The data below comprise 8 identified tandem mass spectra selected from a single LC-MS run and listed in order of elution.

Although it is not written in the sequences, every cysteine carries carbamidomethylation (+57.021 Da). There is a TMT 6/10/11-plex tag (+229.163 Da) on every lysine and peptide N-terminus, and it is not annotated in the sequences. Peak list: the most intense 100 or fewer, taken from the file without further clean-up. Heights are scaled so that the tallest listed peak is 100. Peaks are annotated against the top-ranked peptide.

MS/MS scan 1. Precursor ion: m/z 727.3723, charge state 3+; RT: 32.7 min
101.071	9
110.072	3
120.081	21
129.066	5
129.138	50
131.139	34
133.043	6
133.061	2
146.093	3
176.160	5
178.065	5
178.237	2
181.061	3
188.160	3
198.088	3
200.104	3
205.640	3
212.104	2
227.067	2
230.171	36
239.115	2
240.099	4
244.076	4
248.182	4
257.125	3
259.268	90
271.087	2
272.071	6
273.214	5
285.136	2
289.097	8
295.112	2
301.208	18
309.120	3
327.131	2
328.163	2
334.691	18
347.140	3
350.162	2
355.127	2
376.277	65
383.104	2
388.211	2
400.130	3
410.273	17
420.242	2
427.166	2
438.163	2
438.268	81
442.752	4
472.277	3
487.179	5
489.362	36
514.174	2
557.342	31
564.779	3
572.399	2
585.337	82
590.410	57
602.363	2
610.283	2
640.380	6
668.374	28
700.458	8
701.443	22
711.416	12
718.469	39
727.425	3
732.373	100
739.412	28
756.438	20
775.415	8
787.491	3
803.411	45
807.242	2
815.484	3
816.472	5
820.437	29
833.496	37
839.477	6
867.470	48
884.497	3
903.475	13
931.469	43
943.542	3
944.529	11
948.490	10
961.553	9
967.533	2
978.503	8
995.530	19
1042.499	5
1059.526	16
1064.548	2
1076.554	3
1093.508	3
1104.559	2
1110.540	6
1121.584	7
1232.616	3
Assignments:
* 376.277 = y1 +K
* 489.362 = y2 +L
* 590.410 = y3 +T
* 718.469 = y4 +Q
* 833.496 = y5 +D
* 961.553 = y6 +Q
* 1121.584 = y7 +C
* 301.208 = b1 +A
* 438.268 = b2 +H
* 585.337 = b3 +F
* 732.373 = b4 +M[Oxidation]
* 803.411 = b5 +A
* 931.469 = b6 +Q
* 1059.526 = b7 +Q
* 610.283 = b8++ +C
* 572.399 = y3-H2O
* 700.458 = y4-H2O
* 701.443 = y4-NH3
* 815.484 = y5-H2O
* 816.472 = y5-NH3
* 943.542 = y6-H2O
* 944.529 = y6-NH3
* 472.277 = y6-H2O++
* 1104.559 = y7-NH3
* 1232.616 = y8-NH3
* 668.374 = b4-CH4SO
* 739.412 = b5-CH4SO
* 867.470 = b6-CH4SO
* 995.530 = b7-CH4SO
* 1042.499 = b7-NH3
* 273.214 = a1
* 410.273 = a2
* 557.342 = a3
* 775.415 = a5
* 903.475 = a6
* 200.104 = internal AQ
* 257.125 = internal QQ
* 285.136 = internal HF
* 289.097 = internal QC
* 295.112 = internal FM[Oxidation]
* 328.163 = internal AQQ
* 347.140 = internal M[Oxidation]AQ
* 101.071 = imm. Q
* 110.072 = imm. H
* 120.081 = imm. F
* 133.043 = imm. C(cam)
* 230.171 = cleaved tag
* 129.138 = reporter ion
* 131.139 = reporter ion
Top hit: AHFM[Oxidation]AQQCQDQTLK
Certainty: 99%
Residues the ladder does not order: none

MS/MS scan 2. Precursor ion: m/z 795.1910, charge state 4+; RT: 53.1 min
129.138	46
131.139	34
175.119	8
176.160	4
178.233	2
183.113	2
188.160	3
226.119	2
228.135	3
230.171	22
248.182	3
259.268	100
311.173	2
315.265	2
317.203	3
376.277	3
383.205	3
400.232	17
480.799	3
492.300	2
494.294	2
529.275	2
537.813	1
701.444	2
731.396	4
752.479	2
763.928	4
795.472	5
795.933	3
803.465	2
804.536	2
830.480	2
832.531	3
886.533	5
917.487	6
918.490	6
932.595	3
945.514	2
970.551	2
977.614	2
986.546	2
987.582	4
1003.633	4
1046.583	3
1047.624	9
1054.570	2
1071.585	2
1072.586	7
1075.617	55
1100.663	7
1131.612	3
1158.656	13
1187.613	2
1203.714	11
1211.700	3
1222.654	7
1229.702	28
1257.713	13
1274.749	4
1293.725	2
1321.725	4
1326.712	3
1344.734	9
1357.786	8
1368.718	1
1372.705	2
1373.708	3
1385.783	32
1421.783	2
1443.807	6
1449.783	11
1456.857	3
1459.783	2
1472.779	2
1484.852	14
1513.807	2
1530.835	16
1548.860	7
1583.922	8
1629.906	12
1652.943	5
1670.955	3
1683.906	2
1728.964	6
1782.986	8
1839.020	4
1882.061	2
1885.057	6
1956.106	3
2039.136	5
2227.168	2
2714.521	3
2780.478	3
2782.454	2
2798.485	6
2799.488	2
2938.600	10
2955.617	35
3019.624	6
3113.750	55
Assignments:
* 175.119 = y1 +R
* 400.232 = y3 +PQ
* 529.275 = y4 +E
* 886.533 = y5 +K
* 987.582 = y6 +T
* 494.294 = y6++
* 1100.663 = y7 +L
* 1229.702 = y8 +E
* 1344.734 = y9 +D
* 1443.807 = y10 +V
* 1530.835 = y11 +S
* 1629.906 = y12 +V
* 1728.964 = y13 +V
* 1956.106 = y15 +VQ
* 317.203 = b1 +S
* 832.531 = b4 +TGK
* 480.799 = b5++ +Q
* 1075.617 = b6 +D
* 1222.654 = b7 +M[Oxidation]
* 1321.725 = b8 +V
* 1449.783 = b9 +Q
* 1548.860 = b10 +V
* 383.205 = y3-NH3
* 970.551 = y6-NH3
* 1211.700 = y8-H2O
* 1513.807 = y11-NH3
* 1839.020 = y14-H2O
* 2039.136 = y16-CH4SO
* 1158.656 = b7-CH4SO
* 1385.783 = b9-CH4SO
* 1484.852 = b10-CH4SO
* 1583.922 = b11-CH4SO
* 1670.955 = b12-CH4SO
* 1885.057 = b14-CH4SO
* 2714.521 = b19-CH4SO
* 804.536 = a4
* 1047.624 = a6
* 1293.725 = a8
* 1421.783 = a9
* 701.444 = internal ELTK
* 230.171 = cleaved tag
* 129.138 = reporter ion
* 131.139 = reporter ion
Top hit: STGKQDM[Oxidation]VQVVSVDELTKEPQR
Certainty: 99%
Residues the ladder does not order: T2-K4, P20-Q21

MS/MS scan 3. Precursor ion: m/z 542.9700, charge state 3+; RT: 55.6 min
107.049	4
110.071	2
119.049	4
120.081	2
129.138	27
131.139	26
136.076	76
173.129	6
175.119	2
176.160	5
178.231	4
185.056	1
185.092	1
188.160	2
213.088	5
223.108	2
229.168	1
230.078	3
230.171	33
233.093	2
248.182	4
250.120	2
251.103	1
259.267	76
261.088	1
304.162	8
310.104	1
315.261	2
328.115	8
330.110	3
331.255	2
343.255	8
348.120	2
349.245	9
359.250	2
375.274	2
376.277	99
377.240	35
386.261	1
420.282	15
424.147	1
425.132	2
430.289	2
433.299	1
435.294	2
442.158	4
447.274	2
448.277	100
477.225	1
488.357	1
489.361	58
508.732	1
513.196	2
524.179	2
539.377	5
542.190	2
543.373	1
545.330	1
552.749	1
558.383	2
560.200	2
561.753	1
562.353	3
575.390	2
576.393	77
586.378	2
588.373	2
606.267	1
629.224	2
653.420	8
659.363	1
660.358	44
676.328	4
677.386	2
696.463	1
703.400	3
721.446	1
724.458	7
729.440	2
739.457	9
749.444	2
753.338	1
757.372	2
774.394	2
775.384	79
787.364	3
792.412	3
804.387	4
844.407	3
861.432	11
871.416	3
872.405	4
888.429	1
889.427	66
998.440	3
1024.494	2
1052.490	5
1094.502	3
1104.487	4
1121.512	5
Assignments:
* 175.119 = y1 +R
* 304.162 = y2 +E
* 676.328 = y6
* 804.387 = y7 +Q
* 343.255 = b1 +I
* 539.377 = b3 +PV
* 653.420 = b4 +N
* 724.458 = b5 +A
* 787.364 = y7-NH3
* 315.261 = a1
* 696.463 = a5
* 230.171 = cleaved tag
* 129.138 = reporter ion
* 131.139 = reporter ion
Top hit: IPVNAVQGSLDER
Certainty: 90%
Residues the ladder does not order: P2-V3, G8-D11
Probably co-isolated: FAPDDNYSIK (3+, m/z 543.30): y1 376.277, b2 448.277, y2 489.361, b3 545.330, y3 576.393, b4 660.358, y4 739.457, b5 775.384, b6 889.427, b7 1052.490

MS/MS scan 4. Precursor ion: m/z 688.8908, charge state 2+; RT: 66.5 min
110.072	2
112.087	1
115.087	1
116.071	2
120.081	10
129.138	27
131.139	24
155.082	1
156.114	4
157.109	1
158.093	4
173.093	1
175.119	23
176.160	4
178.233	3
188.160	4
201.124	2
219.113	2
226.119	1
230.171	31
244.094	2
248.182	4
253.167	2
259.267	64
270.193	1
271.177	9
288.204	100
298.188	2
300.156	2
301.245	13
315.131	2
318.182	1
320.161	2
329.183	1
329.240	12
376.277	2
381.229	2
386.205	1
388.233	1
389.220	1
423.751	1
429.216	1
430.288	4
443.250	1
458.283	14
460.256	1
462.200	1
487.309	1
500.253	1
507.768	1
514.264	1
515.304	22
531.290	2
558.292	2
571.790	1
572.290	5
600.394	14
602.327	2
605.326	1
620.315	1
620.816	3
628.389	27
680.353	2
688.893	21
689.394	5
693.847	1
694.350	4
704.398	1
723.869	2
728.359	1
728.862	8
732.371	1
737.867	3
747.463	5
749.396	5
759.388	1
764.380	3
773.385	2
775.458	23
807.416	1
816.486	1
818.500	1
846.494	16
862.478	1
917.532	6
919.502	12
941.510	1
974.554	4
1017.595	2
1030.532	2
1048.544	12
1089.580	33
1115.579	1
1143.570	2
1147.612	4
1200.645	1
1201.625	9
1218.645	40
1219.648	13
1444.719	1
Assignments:
* 175.119 = y1 +R
* 288.204 = y2 +I
* 460.256 = y4 +GD
* 531.290 = y5 +A
* 602.327 = y6 +A
* 749.396 = y7 +F
* 862.478 = y8 +I
* 919.502 = y9 +G
* 1048.544 = y10 +E
* 329.240 = b1 +V
* 458.283 = b2 +E
* 515.304 = b3 +G
* 628.389 = b4 +I
* 775.458 = b5 +F
* 846.494 = b6 +A
* 917.532 = b7 +A
* 974.554 = b8 +G
* 1089.580 = b9 +D
* 157.109 = y1-H2O
* 158.093 = y1-NH3
* 270.193 = y2-H2O
* 271.177 = y2-NH3
* 386.205 = y3-NH3
* 514.264 = y5-NH3
* 732.371 = y7-NH3
* 1030.532 = y10-H2O
* 301.245 = a1
* 430.288 = a2
* 487.309 = a3
* 600.394 = a4
* 747.463 = a5
* 818.500 = a6
* 688.893 = p++
* 219.113 = internal FA
* 244.094 = internal AGD
* 300.156 = internal EGI
* 315.131 = internal AAGD
* 318.182 = internal GIF
* 389.220 = internal GIFA
* 112.087 = imm. R-NH3
* 120.081 = imm. F
* 230.171 = cleaved tag
* 129.138 = reporter ion
* 131.139 = reporter ion
* 689.394 = p++ iso1
Top hit: VEGIFAAGDIR
Certainty: 99%
Residues the ladder does not order: none

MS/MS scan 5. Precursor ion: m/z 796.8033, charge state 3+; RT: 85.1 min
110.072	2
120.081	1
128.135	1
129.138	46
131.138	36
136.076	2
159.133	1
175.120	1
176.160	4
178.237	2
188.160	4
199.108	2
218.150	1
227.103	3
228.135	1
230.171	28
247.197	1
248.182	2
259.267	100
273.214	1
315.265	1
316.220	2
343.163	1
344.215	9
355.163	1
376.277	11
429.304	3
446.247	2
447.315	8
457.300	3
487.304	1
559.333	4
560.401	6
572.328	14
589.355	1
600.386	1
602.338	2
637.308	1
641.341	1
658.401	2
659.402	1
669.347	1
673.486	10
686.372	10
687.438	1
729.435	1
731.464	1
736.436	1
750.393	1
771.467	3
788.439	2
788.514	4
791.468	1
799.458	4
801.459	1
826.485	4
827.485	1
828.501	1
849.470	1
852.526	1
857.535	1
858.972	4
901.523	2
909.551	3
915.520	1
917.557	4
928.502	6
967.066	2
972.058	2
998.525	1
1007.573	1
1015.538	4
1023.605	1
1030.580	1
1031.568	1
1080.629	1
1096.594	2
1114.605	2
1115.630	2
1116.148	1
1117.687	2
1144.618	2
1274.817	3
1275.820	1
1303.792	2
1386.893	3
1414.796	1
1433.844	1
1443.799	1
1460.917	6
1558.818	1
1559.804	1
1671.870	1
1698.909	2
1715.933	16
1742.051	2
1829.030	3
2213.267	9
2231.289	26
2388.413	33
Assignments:
* 376.277 = y1 +K
* 447.315 = y2 +A
* 560.401 = y3 +L
* 673.486 = y4 +I
* 788.514 = y5 +D
* 917.557 = y6 +E
* 1274.817 = y7 +K
* 1460.917 = y9 +SV
* 344.215 = b1 +N
* 457.300 = b2 +L
* 572.328 = b3 +D
* 686.372 = b4 +N
* 799.458 = b5 +I
* 928.502 = b6 +E
* 1015.538 = b7 +S
* 1114.605 = b8 +V
* 736.436 = b9++ +K
* 1715.933 = b11 +ED
* 1829.030 = b12 +I
* 669.347 = b4-NH3
* 1096.594 = b8-H2O
* 1698.909 = b11-NH3
* 849.470 = b11-H2O++
* 316.220 = a1
* 429.304 = a2
* 2388.413 = p
* 343.163 = internal LDN
* 602.338 = internal KED
* 230.171 = cleaved tag
* 128.135 = reporter ion
* 129.138 = reporter ion
* 131.138 = reporter ion
* 1275.820 = y7 iso1
Top hit: NLDNIESVKEDILAK
Certainty: 99%
Residues the ladder does not order: none
Probably co-isolated: SEIVISAVKPEQYPEGGLPEIALAGR (4+, m/z 796.20): y1 175.120, b2 446.247, y5 487.304, b3 559.333, y6 600.386, b4 658.401, y7 729.435, y8 826.485

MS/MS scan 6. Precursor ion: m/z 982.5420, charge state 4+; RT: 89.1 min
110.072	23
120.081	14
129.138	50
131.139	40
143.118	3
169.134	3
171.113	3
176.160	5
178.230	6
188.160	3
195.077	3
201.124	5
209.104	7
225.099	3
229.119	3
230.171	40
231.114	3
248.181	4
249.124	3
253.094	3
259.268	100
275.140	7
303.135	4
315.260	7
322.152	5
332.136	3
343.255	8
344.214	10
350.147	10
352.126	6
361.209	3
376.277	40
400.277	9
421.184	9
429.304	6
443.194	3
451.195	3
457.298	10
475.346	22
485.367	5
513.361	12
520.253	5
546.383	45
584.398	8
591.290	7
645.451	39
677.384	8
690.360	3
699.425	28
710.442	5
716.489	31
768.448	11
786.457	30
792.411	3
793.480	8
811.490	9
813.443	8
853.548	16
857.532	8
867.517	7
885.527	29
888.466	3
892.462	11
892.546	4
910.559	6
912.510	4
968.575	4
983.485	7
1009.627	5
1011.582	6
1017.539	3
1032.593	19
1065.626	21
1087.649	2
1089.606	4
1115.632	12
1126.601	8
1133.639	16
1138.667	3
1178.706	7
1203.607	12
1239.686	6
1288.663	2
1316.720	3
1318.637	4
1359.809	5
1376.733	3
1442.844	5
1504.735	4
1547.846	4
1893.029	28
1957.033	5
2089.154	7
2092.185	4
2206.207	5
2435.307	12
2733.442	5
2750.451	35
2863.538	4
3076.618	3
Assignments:
* 376.277 = y1 +K
* 475.346 = y2 +V
* 546.383 = y3 +A
* 645.451 = y4 +V
* 716.489 = y5 +A
* 853.548 = y6 +H
* 968.575 = y7 +D
* 1065.626 = y8 +P
* 1178.706 = y9 +I
* 343.255 = b1 +I
* 400.277 = b2 +G
* 513.361 = b3 +I
* 584.398 = b4 +A
* 699.425 = b5 +D
* 786.457 = b6 +S
* 885.527 = b7 +V
* 1032.593 = b8 +F
* 1133.639 = b9 +T
* 1089.606 = y16-NH3++
* 768.448 = b6-H2O
* 867.517 = b7-H2O
* 1115.632 = b9-H2O
* 315.260 = a1
* 485.367 = a3
* 857.532 = a7
* 143.118 = internal GI-CO
* 171.113 = internal GI
* 201.124 = internal IS
* 209.104 = internal HA
* 225.099 = internal DH-CO
* 229.119 = internal EV
* 231.114 = internal FT-H2O
* 249.124 = internal FT
* 253.094 = internal DH
* 350.147 = internal PDH
* 421.184 = internal PDHA
* 520.253 = internal PDHAV
* 591.290 = internal PDHAVA
* 110.072 = imm. H
* 120.081 = imm. F
* 230.171 = cleaved tag
* 129.138 = reporter ion
* 131.139 = reporter ion
Top hit: IGIADSVFTISVNGEKNTEVTDIPDHAVAVK
Certainty: 90%
Residues the ladder does not order: I10-D22

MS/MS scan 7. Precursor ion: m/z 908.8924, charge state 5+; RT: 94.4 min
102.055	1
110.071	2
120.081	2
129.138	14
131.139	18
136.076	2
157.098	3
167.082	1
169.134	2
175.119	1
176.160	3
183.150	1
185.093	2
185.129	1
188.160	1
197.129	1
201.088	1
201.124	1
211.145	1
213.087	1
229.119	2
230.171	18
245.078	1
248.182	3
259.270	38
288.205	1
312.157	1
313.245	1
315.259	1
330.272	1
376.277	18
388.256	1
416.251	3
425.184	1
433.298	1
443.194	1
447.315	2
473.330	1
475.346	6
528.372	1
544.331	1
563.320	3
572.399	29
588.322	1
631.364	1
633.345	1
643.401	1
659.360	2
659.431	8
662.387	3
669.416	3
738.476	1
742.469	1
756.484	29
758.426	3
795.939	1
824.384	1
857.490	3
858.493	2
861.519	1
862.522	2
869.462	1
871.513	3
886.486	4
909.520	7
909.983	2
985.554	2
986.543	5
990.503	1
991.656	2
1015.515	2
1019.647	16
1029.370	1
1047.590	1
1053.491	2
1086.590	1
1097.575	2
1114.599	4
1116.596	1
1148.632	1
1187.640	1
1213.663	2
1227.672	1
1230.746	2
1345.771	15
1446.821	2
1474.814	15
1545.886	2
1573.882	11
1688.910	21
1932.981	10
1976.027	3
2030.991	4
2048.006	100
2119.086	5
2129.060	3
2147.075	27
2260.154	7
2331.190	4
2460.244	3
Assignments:
* 376.277 = y1 +K
* 475.346 = y2 +V
* 572.399 = y3 +P
* 659.431 = y4 +S
* 756.484 = y5 +P
* 416.251 = b1 +W
* 563.320 = b2 +F
* 662.387 = b3 +V
* 1019.647 = b4 +K
* 1230.746 = b6 +PN
* 1345.771 = b7 +D
* 1474.814 = b8 +E
* 1573.882 = b9 +V
* 1688.910 = b10 +D
* 1932.981 = b12 +ED
* 2048.006 = b13 +D
* 2147.075 = b14 +V
* 2260.154 = b15 +L
* 2331.190 = b16 +A
* 2460.244 = b17 +E
* 738.476 = y5-H2O
* 2030.991 = b13-NH3
* 2129.060 = b14-H2O
* 1976.027 = b29-H2O++
* 388.256 = a1
* 991.656 = a4
* 1446.821 = a8
* 1545.886 = a9
* 2119.086 = a14
* 157.098 = internal PS-CO
* 167.082 = internal PS-H2O
* 169.134 = internal PV-CO
* 183.150 = internal IP-CO
* 185.093 = internal PS
* 185.129 = internal LA
* 197.129 = internal PV
* 201.088 = internal AE
* 201.124 = internal EV-CO
* 211.145 = internal IP
* 229.119 = internal EV
* 245.078 = internal DE
* 528.372 = internal KAV
* 544.331 = internal DKA
* 643.401 = internal DKAV
* 102.055 = imm. E
* 120.081 = imm. F
* 230.171 = cleaved tag
* 129.138 = reporter ion
* 131.139 = reporter ion
Top hit: WFVKPNDEVDEDDVLAEVQNDKAVVEIPSPVK
Certainty: 90%
Residues the ladder does not order: P5-N6, E11-D12, V18-I27

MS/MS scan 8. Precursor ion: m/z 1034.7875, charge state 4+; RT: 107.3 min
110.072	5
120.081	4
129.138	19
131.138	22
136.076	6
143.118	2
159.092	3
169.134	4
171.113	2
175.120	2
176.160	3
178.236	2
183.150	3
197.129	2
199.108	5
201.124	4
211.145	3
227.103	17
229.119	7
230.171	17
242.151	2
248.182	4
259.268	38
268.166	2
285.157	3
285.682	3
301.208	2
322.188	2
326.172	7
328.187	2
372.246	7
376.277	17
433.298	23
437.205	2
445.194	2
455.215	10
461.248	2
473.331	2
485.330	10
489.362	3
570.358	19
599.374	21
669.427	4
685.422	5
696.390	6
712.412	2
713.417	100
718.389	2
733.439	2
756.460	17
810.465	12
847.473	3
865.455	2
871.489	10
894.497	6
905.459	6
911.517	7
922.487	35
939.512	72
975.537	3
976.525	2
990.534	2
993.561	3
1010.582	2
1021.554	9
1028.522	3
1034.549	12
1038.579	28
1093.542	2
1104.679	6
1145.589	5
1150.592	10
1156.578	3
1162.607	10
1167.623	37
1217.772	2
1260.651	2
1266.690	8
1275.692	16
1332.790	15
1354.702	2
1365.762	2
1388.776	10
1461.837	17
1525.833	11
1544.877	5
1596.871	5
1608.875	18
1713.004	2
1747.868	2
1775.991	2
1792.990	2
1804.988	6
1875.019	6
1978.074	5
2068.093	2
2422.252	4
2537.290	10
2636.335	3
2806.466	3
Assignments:
* 376.277 = y1 +K
* 433.298 = y2 +G
* 570.358 = y3 +H
* 285.682 = y3++
* 669.427 = y4 +V
* 756.460 = y5 +S
* 871.489 = y6 +D
* 1162.607 = y8 +QY
* 1275.692 = y9 +L
* 1388.776 = y10 +L
* 1525.833 = y11 +H
* 1596.871 = y12 +A
* 301.208 = b1 +A
* 372.246 = b2 +A
* 485.330 = b3 +L
* 599.374 = b4 +N
* 713.417 = b5 +N
* 810.465 = b6 +P
* 939.512 = b7 +E
* 1038.579 = b8 +V
* 1167.623 = b9 +E
* 1266.690 = b10 +V
* 1365.762 = b11 +V
* 1145.589 = y8-NH3
* 1792.990 = y14-CH4SO
* 1978.074 = y16-CH4SO
* 2422.252 = y20-CH4SO
* 696.390 = b5-NH3
* 922.487 = b7-NH3
* 1150.592 = b9-NH3
* 685.422 = a5
* 911.517 = a7
* 1010.582 = a8
* 1034.549 = p++++
* 2068.093 = p++
* 143.118 = internal VA-CO
* 171.113 = internal VA
* 199.108 = internal PE-CO
* 201.124 = internal EV-CO
* 227.103 = internal PE
* 229.119 = internal EV
* 242.151 = internal LQ
* 285.157 = internal AVN
* 322.188 = internal LAH
* 326.172 = internal PEV
* 328.187 = internal VEV
* 445.194 = internal DLTD
* 455.215 = internal PEVE
* 110.072 = imm. H
* 136.076 = imm. Y
* 230.171 = cleaved tag
* 129.138 = reporter ion
* 131.138 = reporter ion
Top hit: AALNNPEVEVVAVNDLTDANM[Oxidation]LAHLLQYDSVHGK selected as M+1
Certainty: 90%
Residues the ladder does not order: A12-L22, Q27-Y28

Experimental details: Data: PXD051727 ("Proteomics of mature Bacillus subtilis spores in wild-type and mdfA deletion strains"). The origin of the sample is Bacillus subtilis PY79. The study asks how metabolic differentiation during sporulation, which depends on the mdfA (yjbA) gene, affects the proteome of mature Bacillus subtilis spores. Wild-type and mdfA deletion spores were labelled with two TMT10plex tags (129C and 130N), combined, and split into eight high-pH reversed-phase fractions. Sample details: strain: PY79; material: mature spores; extract: high pH reversed-phase peptide fraction; fraction: 4. Protein digestion was performed with trypsin. Instrument for these spectra: Orbitrap Fusion.